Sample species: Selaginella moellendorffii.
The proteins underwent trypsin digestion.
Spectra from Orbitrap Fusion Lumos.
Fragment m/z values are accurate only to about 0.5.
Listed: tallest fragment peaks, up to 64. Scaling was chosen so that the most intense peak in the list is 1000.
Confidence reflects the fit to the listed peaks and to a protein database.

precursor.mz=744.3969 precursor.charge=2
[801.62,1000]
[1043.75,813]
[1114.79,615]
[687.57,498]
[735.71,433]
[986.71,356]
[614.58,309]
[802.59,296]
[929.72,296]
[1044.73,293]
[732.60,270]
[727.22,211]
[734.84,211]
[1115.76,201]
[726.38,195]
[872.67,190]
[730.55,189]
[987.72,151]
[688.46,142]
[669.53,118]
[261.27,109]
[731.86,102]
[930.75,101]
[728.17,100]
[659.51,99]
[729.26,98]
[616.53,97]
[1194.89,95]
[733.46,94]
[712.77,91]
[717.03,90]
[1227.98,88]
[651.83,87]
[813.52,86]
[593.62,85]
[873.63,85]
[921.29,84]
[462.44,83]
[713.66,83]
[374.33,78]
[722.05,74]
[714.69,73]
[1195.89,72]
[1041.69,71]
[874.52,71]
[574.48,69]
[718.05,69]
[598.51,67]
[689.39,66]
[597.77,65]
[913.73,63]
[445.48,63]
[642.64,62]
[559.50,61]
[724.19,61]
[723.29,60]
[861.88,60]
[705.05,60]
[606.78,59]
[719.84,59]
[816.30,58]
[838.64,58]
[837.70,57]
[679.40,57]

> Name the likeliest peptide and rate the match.
FLIAGGGAPEIEASR
How sure: 99%
Lower-ranked matches: none found

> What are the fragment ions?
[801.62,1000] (y7)
[1043.75,813] (y11)
[1114.79,615] (y12)
[687.57,498] (b8)
[735.71,433] (parent-H2O(2+))
[986.71,356] (y10)
[614.58,309] (y13(2+))
[802.59,296] (y7 isotope)
[929.72,296] (y9)
[1044.73,293] (y11 isotope)
[732.60,270] (?)
[727.22,211] (?)
[734.84,211] (?)
[1115.76,201] (y12 isotope)
[726.38,195] (?)
[872.67,190] (y8)
[730.55,189] (?)
[987.72,151] (y10 isotope)
[688.46,142] (b8 isotope)
[669.53,118] (b8-H2O)
[261.27,109] (b2)
[731.86,102] (?)
[930.75,101] (y9 isotope)
[728.17,100] (?)
[659.51,99] (?)
[729.26,98] (?)
[616.53,97] (b7)
[1194.89,95] (?)
[733.46,94] (?)
[712.77,91] (?)
[717.03,90] (?)
[1227.98,88] (?)
[651.83,87] (?)
[813.52,86] (?)
[593.62,85] (?)
[873.63,85] (y8 isotope)
[921.29,84] (?)
[462.44,83] (y4)
[713.66,83] (?)
[374.33,78] (b3)
[722.05,74] (?)
[714.69,73] (?)
[1195.89,72] (?)
[1041.69,71] (?)
[874.52,71] (?)
[574.48,69] (?)
[718.05,69] (?)
[598.51,67] (b7-H2O)
[689.39,66] (?)
[597.77,65] (?)
[913.73,63] (b10)
[445.48,63] (b4)
[642.64,62] (?)
[559.50,61] (b6)
[724.19,61] (?)
[723.29,60] (?)
[861.88,60] (?)
[705.05,60] (?)
[606.78,59] (?)
[719.84,59] (?)
[816.30,58] (?)
[838.64,58] (?)
[837.70,57] (?)
[679.40,57] (?)

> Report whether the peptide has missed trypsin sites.
Count: 0.

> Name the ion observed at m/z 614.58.
The peak at m/z 614.58 comes from y13(2+), that is, the last 13 residues (IAGGGAPEIEASR), charge 2+.

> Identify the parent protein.
T-complex protein 1 subunit delta (SELMODRAFT_80665, D8QXT8), residues 406 to 420.